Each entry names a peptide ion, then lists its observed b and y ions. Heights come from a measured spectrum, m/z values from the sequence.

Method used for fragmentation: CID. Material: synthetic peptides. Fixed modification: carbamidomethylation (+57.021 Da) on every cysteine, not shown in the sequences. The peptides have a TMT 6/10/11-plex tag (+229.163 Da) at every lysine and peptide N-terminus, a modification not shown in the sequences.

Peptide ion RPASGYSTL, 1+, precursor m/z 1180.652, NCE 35
386.271	71 b1
483.245	4 y4
540.266	2 y5
554.361	7 b3
627.298	2 y6
641.393	9 b4
698.336	14 y7
795.388	100 y8
861.478	16 b6
948.510	35 b7
1049.558	70 b8

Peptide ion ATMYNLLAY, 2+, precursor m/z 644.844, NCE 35
253.118	37 y2
301.207	25 b1
366.202	12 y3
810.402	25 b5
923.486	75 b6
1036.570	100 b7
1107.607	12 b8

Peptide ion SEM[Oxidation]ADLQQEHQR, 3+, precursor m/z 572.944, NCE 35
175.119	11 y1
220.622	11 y3 2+
303.178	28 y2
349.172	6 y5 2+
413.202	6 y6 2+
440.236	39 y3
446.245	17 b2
469.744	100 y7 2+
527.257	11 y8 2+
562.776	28 y9 2+
593.280	17 b3
636.294	11 y10 2+
664.317	17 b4
697.338	61 y5
700.815	6 y11 2+
707.827	28 b10 2+
771.856	28 b11 2+
779.344	100 b5
825.396	28 y6
892.428	22 b6
1020.487	11 b7
1277.588	6 b9

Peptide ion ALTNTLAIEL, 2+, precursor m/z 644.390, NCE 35
261.145	24 y2
301.207	2 b1
374.229	14 y3
414.291	2 b2
445.266	8 y4
558.350	4 y5
629.382	8 b4
730.430	6 b5
843.514	35 b6
914.551	76 b7
1027.635	100 b8
1156.677	2 b9

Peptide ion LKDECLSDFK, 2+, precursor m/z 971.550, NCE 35
343.254	2 b1
376.276	10 y1
523.344	92 y2
621.797	1 y8 2+
638.371	5 y3
700.512	10 b2
710.381	16 b8 2+
725.403	7 y4
783.916	3 b9 2+
800.426	8 y9 2+
815.539	58 b3
838.487	3 y5
944.582	10 b4
998.518	7 y6
1104.612	3 b5
1127.560	36 y7
1217.696	6 b6
1242.587	8 y8
1304.728	3 b7
1419.755	100 b8
1566.824	7 b9
1599.845	5 y9

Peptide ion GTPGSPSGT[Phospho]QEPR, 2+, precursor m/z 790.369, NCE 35
272.172	94 y2
287.192	7 b1
384.158	3 y6 2+
388.239	48 b2
401.214	13 y3
476.200	2 y8 2+
485.292	8 b3
519.716	2 y9 2+
529.273	100 y4
542.314	16 b4
548.227	6 y10 2+
596.753	6 y11 2+
629.346	42 b5
647.277	4 y12 2+
710.287	25 y5
726.398	66 b6
767.308	22 y6
813.430	8 b7
854.340	19 y7
870.452	8 b8
951.393	31 y8
1038.425	5 y9
1051.466	2 b9
1095.447	24 y10
1179.524	9 b10
1192.499	41 y11
1293.547	2 y12
1308.567	83 b11
1405.620	3 b12

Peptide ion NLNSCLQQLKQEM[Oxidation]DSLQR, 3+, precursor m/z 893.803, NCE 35
503.294	89 y4
829.477	33 b10 2+
958.027	22 b12 2+
1059.545	11 b7
1089.058	100 b14 2+
1253.146	22 b17 2+

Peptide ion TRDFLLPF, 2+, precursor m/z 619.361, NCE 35
263.139	75 y2
331.218	1 b1
375.211	7 b4 2+
376.223	8 y3
431.753	18 b5 2+
454.255	2 y7 2+
487.319	3 b2
488.295	61 b6 2+
489.307	54 y4
536.821	22 b7 2+
602.346	35 b3
636.376	2 y5
749.414	2 b4
862.498	18 b5
975.582	100 b6

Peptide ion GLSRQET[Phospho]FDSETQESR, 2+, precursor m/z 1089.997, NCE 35
400.276	1 b2
519.252	2 y4
620.300	11 y5
643.409	5 b4
749.342	7 y6
771.467	5 b5
780.351	3 b11 2+
830.875	2 b12 2+
836.374	100 y7
846.847	3 y13 2+
890.363	1 y14 2+
900.510	22 b6
951.401	13 y8
959.425	2 b14 2+
1002.941	10 b15 2+
1081.524	10 b7
1098.470	15 y9
1228.593	1 b8
1279.484	6 y10
1343.619	36 b9
1430.651	1 b10
1559.694	2 b11
1692.686	2 y13
1917.843	2 b14